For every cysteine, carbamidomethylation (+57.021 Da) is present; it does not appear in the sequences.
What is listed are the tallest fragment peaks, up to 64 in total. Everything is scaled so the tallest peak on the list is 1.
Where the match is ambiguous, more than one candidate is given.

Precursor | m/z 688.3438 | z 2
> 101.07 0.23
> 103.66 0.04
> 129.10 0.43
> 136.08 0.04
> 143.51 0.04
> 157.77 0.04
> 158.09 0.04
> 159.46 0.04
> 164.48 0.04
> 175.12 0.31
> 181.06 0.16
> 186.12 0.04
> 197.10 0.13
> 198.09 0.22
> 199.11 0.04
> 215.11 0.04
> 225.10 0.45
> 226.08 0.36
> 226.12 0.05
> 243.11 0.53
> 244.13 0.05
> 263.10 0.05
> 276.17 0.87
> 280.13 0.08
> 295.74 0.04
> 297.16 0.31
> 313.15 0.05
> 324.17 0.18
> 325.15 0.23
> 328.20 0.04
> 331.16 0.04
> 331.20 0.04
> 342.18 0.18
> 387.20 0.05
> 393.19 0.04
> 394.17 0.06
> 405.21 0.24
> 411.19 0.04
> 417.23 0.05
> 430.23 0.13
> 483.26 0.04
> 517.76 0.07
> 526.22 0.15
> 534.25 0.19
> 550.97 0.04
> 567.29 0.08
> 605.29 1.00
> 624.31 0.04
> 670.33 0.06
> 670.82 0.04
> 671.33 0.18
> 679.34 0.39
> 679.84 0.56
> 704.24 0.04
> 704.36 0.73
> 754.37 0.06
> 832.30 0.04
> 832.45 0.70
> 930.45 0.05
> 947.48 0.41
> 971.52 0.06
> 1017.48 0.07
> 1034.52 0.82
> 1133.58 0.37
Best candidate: QNVSDKVAEETR (0.99)
PTMs: none | Formula: C55H94N18O23 | Theoretical neutral mass: 1374.6739 Da | Precursor error: -0.6 ppm | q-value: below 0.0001 | Source protein: Triosephosphate isomerase (tpi-1, Q7S2Z9) | Measured neutral mass: 1374.673 Da
Labelled peaks: 175.12: y1, 276.17: y2, 405.21: y3, 534.25: y4, 605.29: y5, 704.36: y6, 832.45: y7, 947.48: y8, 1034.52: y9, 517.76: y9++, 1133.58: y10, 567.29: y10++, 624.31: y11++, 243.11: b2, 342.18: b3, 158.09: y1-NH3, 387.20: y3-H2O, 930.45: y8-NH3, 1017.48: y9-NH3, 225.10: b2-H2O, 226.08: b2-NH3, 324.17: b3-H2O, 325.15: b3-NH3, 526.22: b5-H2O, 754.37: b7-NH3, 101.07: a1, 215.11: a2, 679.34: precursor-H2O++, 679.84: precursor-NH3++, 244.13: internal DK, 313.15: internal SDK-H2O, 331.16: internal SDK, 430.23: internal VSDK

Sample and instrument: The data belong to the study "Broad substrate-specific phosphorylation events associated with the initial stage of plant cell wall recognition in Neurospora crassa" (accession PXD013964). Material from Neurospora crassa was analysed. Conditions of this sample: strain: FGSC 2489; genotype: wild type; medium: Vogel's salts, pre-grown on 2% sucrose; treatment: D-xylose; dose: 2 mM; time: 2 minute. Proteins were proteolysed with trypsin. Instrument of acquisition: Q Exactive.